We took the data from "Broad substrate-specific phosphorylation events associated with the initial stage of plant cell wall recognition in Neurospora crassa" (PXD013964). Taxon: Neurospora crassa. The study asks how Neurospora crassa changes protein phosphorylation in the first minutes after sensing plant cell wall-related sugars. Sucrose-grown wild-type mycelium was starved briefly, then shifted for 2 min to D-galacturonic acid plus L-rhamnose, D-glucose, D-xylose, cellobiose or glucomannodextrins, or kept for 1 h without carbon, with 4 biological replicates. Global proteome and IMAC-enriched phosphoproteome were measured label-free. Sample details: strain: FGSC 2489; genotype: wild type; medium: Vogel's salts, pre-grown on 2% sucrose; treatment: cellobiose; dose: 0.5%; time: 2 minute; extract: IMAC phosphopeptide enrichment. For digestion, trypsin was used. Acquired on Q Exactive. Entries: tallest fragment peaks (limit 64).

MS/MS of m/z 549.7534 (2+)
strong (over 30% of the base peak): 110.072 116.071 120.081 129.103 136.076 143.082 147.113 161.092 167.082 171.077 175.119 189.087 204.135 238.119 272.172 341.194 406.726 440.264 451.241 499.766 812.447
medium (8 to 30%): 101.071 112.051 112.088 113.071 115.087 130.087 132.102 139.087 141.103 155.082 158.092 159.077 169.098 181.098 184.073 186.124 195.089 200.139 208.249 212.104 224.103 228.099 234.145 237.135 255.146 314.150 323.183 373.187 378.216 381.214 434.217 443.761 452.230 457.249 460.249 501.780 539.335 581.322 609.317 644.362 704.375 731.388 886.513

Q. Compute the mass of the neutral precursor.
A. 1097.492 Da [(m/z − 1.00728) × 2].

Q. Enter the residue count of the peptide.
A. 10 residues in total.

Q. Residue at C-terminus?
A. Lysine, symbol K.

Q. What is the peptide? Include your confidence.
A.
1) STGS[+79.9663]FVVHGK: 99%

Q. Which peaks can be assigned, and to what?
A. y1 +K (147.113), y2 +G (204.135), y3 +H (341.194), y4 +V (440.264), y5 +V (539.335), b2 +ST (189.087), y1-18 (129.103), y1-17 (130.087), y2-18 (186.124), y3-18 (323.183), y7-98(2+) (378.216), y8-98 (812.447), y8-98(2+) (406.726), y9-98(2+) (457.249), b2-18 (171.077), b3-18 (228.099), a2 (161.092), H immonium (110.072), F immonium (120.081)

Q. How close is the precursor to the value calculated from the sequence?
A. The error is +1.4 ppm relative to the theoretical m/z of 549.7526.

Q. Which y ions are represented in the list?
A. y1, y2, y3, y4 and y5.